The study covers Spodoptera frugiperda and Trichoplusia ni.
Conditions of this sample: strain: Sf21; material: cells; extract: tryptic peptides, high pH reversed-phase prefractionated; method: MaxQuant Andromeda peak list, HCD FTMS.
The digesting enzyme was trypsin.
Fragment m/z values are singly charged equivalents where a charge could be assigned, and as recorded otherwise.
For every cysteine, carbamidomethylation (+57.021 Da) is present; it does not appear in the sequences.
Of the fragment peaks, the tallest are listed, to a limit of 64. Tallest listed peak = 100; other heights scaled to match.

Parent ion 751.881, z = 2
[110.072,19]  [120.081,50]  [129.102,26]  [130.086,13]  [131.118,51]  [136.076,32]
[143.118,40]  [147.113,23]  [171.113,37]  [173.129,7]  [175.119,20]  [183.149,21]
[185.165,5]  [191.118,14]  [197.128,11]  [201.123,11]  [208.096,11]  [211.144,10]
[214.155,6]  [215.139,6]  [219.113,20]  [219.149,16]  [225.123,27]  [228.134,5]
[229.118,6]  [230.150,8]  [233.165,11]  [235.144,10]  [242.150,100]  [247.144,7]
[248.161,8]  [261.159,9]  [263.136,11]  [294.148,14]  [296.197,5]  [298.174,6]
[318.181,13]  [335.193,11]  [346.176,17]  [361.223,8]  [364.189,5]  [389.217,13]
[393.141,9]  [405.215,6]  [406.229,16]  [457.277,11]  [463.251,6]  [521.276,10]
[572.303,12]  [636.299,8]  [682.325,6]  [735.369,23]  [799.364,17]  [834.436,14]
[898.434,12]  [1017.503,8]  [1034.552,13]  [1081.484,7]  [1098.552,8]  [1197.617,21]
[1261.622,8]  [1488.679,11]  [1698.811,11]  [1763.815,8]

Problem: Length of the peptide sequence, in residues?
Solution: The peptide is 12 residues long.

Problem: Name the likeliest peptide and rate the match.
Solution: LQYSLVYDNLM[Oxidation]K
Chance of being right: 99%

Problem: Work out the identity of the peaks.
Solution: 129.102 y1-H2O; 130.086 y1-NH3; 136.076 immonium Y; 147.113 y1; 214.155 a2; 225.123 b2-NH3; 230.150 y2-CH4SO; 242.150 b2; 294.148 y2; 346.176 internal YSL-H2O; 364.189 internal YSL; 393.141 internal YDN; 405.215 b3; 457.277 y4-CH4SO; 521.276 y4; 572.303 y5-CH4SO; 636.299 y5; 735.369 y6-CH4SO; 799.364 y6; 834.436 y7-CH4SO; 898.434 y7; 1034.552 y9-CH4SO; 1098.552 y9; 1197.617 y10-CH4SO; 1261.622 y10